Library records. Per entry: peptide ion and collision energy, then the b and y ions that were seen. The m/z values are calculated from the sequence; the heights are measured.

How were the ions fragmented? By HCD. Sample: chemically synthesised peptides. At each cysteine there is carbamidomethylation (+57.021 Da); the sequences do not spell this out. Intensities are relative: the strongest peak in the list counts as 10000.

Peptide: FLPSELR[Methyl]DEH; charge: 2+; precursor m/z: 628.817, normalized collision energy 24
* 156.077  300 y1
* 261.160  600 b2
* 285.119  200 y2
* 498.741  10000 y8^2
* 555.283  300 y9^2
* 683.347  100 y5
* 899.422  100 y7
* 972.515  200 b8
* 996.474  1801 y8
* 1101.557  200 b9

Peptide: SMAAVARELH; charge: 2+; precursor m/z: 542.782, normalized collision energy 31
* 156.077  10000 y1
* 219.080  2600 b2
* 269.161  1200 y2
* 290.117  2300 b3
* 361.154  1100 b4
* 362.709  300 y6^2
* 398.227  800 y7^2
* 433.746  2500 y8^2
* 460.222  200 b5
* 499.266  800 y9^2
* 554.305  500 y4
* 625.342  2200 y5
* 687.361  500 b7
* 724.410  2300 y6
* 795.447  2200 y7
* 816.403  1000 b8
* 866.484  3899 y8
* 929.487  2300 b9

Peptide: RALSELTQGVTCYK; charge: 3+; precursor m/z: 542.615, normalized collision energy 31
* 147.113  900 y1
* 310.176  1100 y2
* 335.698  200 b6^2
* 341.230  500 b3
* 386.222  2000 b7^2
* 428.205  200 y7^2
* 428.262  500 b4
* 450.251  100 b8^2
* 470.207  1899 y3
* 478.762  600 b9^2
* 557.304  10000 b5
* 571.254  3999 y4
* 670.388  6699 b6
* 727.344  8799 y6
* 771.436  2200 b7
* 855.403  2100 y7
* 899.495  400 b8

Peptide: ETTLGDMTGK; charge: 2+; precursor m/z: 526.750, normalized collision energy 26
* 147.113  500 y1
* 204.134  1000 y2
* 231.098  600 b2
* 305.182  500 y3
* 332.145  300 b3
* 361.181  400 y7^2
* 411.705  600 y8^2
* 436.222  900 y4
* 551.249  1000 y5
* 608.271  10000 y6
* 721.355  2100 y7
* 822.403  2500 y8

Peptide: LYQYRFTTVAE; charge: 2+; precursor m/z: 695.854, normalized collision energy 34
* 148.060  8701 y1
* 219.098  10000 y2
* 277.155  2200 b2
* 318.166  300 y3
* 405.213  1200 b3
* 486.751  300 b7^2
* 537.274  200 b8^2
* 568.277  300 b4
* 724.378  1500 b5
* 823.431  800 y7
* 871.446  600 b6
* 972.494  1100 b7
* 986.494  2400 y8
* 1073.542  5400 b8
* 1114.553  3899 y9
* 1172.610  3000 b9
* 1243.647  1200 b10
* 1277.616  600 y10

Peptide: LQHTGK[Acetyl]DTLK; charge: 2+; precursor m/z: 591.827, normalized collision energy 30
* 147.113  1500 y1
* 242.150  1899 b2
* 260.197  400 y2
* 361.245  1100 y3
* 379.209  2000 b3
* 471.256  10000 y8^2
* 476.271  300 y4
* 480.257  400 b4
* 518.775  100 b9^2
* 535.285  900 y9^2
* 646.377  200 y5
* 703.398  2700 y6
* 707.383  100 b6
* 804.446  4399 y7
* 822.410  600 b7
* 941.505  6499 y8
* 1036.542  500 b9

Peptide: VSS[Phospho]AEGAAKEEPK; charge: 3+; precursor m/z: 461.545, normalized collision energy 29
* 147.113  1100 y1
* 187.108  2100 b2
* 244.166  10000 y2
* 315.676  200 y5^2
* 351.195  200 y6^2
* 354.106  100 b3
* 373.208  700 y3
* 386.714  300 y7^2
* 415.224  2200 y8^2
* 479.746  2000 y9^2
* 502.251  1500 y4
* 515.264  1801 y10^2
* 598.763  1400 y11^2
* 630.346  1500 y5
* 642.279  1200 y12^2
* 701.383  2400 y6
* 772.420  1000 y7
* 829.441  4800 y8
* 958.484  1400 y9
* 1029.521  200 y10

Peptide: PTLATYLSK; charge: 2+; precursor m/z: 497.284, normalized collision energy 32
* 147.113  2000 y1
* 199.108  6099 b2
* 234.145  3799 y2
* 312.192  1000 b3
* 347.229  2400 y3
* 383.229  800 b4
* 484.277  400 b5
* 510.292  1700 y4
* 611.340  3101 y5
* 647.340  700 b6
* 682.377  6499 y6
* 760.424  100 b7
* 795.461  10000 y7
* 896.509  9102 y8

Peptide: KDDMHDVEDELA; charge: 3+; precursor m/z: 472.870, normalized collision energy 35
* 203.139  2200 y2
* 244.129  700 b2
* 314.131  400 b5^2
* 359.156  700 b3
* 371.645  4800 b6^2
* 421.179  2400 b7^2
* 485.700  3101 b8^2
* 490.197  300 b4
* 529.727  100 y9^2
* 543.214  10000 b9^2
* 607.735  2600 b10^2
* 627.255  1200 b5
* 742.282  1500 b6
* 841.351  900 b7
* 970.393  600 b8
* 1085.420  1100 b9
* 1214.463  500 b10